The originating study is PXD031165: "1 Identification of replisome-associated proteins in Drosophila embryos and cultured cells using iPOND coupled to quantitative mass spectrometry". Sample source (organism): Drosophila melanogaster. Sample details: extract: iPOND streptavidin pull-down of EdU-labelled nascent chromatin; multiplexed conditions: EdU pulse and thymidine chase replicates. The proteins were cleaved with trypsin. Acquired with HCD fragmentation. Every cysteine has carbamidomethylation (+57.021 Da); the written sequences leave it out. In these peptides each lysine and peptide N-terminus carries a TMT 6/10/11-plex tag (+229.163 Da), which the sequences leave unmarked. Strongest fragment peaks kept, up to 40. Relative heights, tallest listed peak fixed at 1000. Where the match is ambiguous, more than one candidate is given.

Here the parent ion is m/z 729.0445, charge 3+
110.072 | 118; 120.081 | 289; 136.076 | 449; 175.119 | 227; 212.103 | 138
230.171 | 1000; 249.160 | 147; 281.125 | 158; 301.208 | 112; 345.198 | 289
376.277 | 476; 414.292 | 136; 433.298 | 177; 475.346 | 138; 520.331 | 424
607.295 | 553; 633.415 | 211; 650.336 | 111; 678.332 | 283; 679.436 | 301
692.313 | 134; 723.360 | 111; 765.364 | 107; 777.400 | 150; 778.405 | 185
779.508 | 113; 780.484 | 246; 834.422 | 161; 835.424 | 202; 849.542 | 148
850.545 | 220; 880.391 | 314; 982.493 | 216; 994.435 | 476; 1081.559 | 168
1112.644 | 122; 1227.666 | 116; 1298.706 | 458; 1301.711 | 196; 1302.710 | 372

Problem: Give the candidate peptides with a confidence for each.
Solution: {"FSADDDNPNSIFISGK": 0.99}

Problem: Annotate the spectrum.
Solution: 376.28 y1 | 433.30 y2 | 520.33 y3 | 633.42 y4 | 780.48 y5 | 650.34 b4 | 765.36 b5 | 880.39 b6 | 994.44 b7 | 120.08 immonium F | 230.17 whole tag

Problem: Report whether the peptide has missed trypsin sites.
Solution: Count: 0.